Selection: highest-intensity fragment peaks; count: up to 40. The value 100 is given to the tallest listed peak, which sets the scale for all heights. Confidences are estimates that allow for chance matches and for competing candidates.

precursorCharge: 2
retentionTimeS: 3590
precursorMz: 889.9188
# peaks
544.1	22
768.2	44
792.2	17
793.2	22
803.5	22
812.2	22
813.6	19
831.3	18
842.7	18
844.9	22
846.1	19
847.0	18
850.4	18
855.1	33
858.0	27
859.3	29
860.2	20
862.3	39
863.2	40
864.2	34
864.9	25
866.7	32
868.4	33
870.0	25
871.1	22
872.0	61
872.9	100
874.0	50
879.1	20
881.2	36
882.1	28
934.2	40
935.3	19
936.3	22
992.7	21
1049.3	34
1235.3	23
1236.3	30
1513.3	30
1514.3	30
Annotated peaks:
- y8+, 863.2
- y9+, 934.2
- parent-H2O++, 881.2
- y10+, 1049.3
- y11+, 1235.3
- y14-H2O++, 812.2
- b4+, 544.1
- y9+ isotope, 935.3
- y7+, 792.2
Candidates: {"HQYDWDAATAANFLR": "good, 90%"}
PTMs: none
Cleavages seen: 5 of 14
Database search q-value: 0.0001
Order not fixed by the main ion series: H1-D4, T9-R15

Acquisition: The digesting enzyme was trypsin. The experiment used CID for fragmentation. MS2 resolution: low (0.5 m/z tolerance).